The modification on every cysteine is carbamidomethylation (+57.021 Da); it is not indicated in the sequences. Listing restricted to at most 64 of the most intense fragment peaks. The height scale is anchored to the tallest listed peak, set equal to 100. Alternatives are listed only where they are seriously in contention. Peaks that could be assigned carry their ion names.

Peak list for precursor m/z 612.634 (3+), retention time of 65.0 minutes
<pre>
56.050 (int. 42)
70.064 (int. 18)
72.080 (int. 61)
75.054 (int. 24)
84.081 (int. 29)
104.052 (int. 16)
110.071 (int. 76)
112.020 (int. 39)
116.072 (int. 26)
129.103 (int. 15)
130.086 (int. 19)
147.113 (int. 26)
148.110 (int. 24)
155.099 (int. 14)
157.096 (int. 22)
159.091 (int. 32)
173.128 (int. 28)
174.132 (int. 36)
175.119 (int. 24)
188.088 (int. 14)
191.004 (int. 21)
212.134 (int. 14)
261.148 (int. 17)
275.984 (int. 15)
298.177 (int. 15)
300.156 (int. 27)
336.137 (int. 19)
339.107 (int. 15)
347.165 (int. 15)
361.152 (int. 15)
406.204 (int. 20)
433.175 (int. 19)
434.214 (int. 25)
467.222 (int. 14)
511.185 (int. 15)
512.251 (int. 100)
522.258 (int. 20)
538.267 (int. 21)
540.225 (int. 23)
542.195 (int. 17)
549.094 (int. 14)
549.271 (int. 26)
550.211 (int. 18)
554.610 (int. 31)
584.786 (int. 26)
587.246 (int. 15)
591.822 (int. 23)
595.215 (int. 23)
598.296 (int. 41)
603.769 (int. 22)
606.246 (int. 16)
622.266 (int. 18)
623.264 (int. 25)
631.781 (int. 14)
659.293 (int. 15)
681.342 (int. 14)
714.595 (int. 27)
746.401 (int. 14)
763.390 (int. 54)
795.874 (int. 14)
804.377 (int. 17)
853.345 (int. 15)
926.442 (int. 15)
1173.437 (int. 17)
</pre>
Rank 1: no peptide assigned
Measured neutral mass: 1834.880 Da

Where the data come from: The sample was sourced from Haloferax mediterranei ATCC 33500. Sample conditions: strain: R-4 (ATCC 33500); material: membrane fraction (detergent micelles); genotype: wild type; treatment: anaerobic with 50 mM nitrate (denitrifying); time: 6 days anaerobic incubation; medium: 20% salt water with 0.5% yeast extract; extract: Triton X-100 solubilised membrane proteins; method: reversed-phase peptide LC, positive ESI QTOF, Auto MS/MS. Proteins were proteolysed with trypsin. Dissociation method: CID.